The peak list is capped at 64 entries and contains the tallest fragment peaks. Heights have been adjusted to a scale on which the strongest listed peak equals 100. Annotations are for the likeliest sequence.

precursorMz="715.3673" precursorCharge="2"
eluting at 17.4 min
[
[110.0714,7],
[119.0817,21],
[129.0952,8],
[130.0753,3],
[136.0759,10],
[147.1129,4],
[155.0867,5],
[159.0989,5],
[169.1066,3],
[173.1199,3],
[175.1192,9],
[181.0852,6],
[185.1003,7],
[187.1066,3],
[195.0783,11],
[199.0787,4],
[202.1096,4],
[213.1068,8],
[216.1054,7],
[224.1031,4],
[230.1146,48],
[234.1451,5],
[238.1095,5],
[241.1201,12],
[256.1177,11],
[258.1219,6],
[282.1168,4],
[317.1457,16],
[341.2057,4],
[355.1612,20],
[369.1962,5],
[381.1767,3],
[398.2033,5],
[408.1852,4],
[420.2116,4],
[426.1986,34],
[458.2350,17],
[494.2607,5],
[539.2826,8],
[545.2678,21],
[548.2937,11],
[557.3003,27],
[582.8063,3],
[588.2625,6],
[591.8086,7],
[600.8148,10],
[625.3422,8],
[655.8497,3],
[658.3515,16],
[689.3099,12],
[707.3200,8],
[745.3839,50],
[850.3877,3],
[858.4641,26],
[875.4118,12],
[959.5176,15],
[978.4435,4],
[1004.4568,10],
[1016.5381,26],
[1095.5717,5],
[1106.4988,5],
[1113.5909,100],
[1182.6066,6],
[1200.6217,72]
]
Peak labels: y1 = 175.1192 | y4 = 458.2350 | y5 = 545.2678 | y6 = 658.3515 | y7 = 745.3839 | y8 = 858.4641 | y9 = 959.5176 | y10 = 1016.5381 | y11 = 1113.5909 | y11^2 = 557.3003 | y12 = 1200.6217 | y12^2 = 600.8148 | b2 = 230.1146 | b3 = 317.1457 | y11-H2O = 1095.5717 | y11-H2O^2 = 548.2937 | y12-H2O = 1182.6066 | y12-H2O^2 = 591.8086
Proposed peptides:
* TQSPGTLSLSPGER, 99%
PTMs: none
Molecular formula: C59H100N18O23
Monoisotopic mass: 1428.7209 Da
Precursor error: -0.6 ppm
Backbone bonds with an ion: 10 of 13
From protein: Immunoglobulin kappa variable 3-20 (IGKV3-20, P01619)
Stretches of unproven order: T1-Q2, P11-E13

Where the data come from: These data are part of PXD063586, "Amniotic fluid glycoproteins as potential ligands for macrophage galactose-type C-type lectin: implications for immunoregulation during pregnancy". The sample was taken from Homo sapiens. The digest was prepared with trypsin. The experiment used Orbitrap Exploris 480 as its mass spectrometer.